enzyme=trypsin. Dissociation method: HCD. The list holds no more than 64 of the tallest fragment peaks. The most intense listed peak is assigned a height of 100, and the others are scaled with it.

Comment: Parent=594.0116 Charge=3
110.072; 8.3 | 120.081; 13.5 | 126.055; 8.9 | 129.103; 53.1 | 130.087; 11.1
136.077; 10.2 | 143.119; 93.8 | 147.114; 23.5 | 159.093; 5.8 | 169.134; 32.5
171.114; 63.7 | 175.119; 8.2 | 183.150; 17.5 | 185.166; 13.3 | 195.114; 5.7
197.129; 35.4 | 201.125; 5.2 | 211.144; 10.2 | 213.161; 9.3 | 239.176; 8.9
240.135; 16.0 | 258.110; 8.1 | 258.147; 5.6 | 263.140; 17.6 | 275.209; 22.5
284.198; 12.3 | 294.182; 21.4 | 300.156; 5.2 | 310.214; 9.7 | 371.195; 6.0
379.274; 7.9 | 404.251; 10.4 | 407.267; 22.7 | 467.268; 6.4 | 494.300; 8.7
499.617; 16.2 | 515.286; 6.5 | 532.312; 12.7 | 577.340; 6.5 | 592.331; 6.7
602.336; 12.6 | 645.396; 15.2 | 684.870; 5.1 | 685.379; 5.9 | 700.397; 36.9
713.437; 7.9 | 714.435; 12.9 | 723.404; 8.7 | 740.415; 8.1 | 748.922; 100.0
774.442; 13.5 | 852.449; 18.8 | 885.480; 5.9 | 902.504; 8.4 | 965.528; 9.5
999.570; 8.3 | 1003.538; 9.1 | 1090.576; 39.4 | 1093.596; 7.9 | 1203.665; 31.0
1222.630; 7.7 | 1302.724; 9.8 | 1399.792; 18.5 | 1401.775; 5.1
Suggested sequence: GLLPPVISTQELQEKK (firm, 99%)
Modifications: none
Monoisotopic mass: 1779.0142 Da
Precursor error: -0.7 ppm
Matched intensity: 79%
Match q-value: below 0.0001
Assignments: {"147.114": "y(1)", "275.209": "y(2)", "404.251": "y(3)", "532.312": "y(4)", "645.396": "y(5)", "774.442": "y(6)", "902.504": "y(7)", "1003.538": "y(8)", "1090.576": "y(9)", "1203.665": "y(10)", "602.336": "y(10)^2", "1302.724": "y(11)", "1399.792": "y(12)", "700.397": "y(12)^2", "748.922": "y(13)^2", "499.617": "y(13)^3", "171.114": "b(2)", "284.198": "b(3)", "129.103": "y(1)-H2O", "130.087": "y(1)-NH3", "515.286": "y(4)-NH3", "258.147": "y(4)-NH3^2", "885.480": "y(7)-NH3", "740.415": "y(13)-NH3^2", "143.119": "a(2)", "169.134": "PV-CO internal", "183.150": "LP-CO internal", "185.166": "VI-CO internal", "195.114": "PP internal", "197.129": "PV internal", "201.125": "IS internal", "211.144": "LP internal", "213.161": "VI internal", "258.110": "QE internal", "294.182": "PPV internal", "310.214": "PVI internal", "371.195": "QEL internal", "407.267": "LPPV internal", "494.300": "PPVIS internal"}